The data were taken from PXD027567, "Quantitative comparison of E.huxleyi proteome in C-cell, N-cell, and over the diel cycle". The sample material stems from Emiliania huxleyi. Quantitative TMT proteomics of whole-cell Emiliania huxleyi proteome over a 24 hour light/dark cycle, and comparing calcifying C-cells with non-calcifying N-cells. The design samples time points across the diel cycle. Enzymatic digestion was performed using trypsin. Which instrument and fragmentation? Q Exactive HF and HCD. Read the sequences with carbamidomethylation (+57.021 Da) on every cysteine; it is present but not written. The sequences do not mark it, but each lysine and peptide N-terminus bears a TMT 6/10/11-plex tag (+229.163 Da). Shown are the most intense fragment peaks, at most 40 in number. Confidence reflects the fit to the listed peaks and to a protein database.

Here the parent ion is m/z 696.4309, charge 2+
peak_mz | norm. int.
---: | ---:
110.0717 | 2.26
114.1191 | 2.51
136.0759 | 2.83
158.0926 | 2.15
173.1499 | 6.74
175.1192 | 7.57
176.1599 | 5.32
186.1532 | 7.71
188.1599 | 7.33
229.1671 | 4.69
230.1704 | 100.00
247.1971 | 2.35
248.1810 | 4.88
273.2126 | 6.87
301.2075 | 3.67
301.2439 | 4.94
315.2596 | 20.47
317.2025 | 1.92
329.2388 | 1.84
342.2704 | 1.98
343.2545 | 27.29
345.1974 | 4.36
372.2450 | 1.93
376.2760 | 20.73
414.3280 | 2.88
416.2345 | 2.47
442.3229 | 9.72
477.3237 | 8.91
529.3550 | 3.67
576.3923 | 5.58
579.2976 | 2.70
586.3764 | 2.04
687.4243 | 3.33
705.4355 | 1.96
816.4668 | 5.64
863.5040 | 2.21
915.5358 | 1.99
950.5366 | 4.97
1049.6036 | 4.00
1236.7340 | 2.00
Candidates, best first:
1. IVSGTEVTK [high]
Chemical formula: C56[13C]8H112N12[15N]2O19; Theoretical neutral mass: 1390.8437 Da; Intensity explained: 71%; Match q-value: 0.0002; Precursor neutral mass: 1390.847 Da; Order taken from the database: none
Labelled peaks: {"y1+": 376.2760, "y2+": 477.3237, "y3+": 576.3923, "y4+": 705.4355, "y6+": 863.5040, "y7+": 950.5366, "y8+": 1049.6036, "b1+": 343.2545, "b2+": 442.3229, "b3+": 529.3550, "b4+": 586.3764, "b5+": 687.4243, "b6+": 816.4668, "b7+": 915.5358, "a1+": 315.2596, "a2+": 414.3280, "whole tag": 230.1704}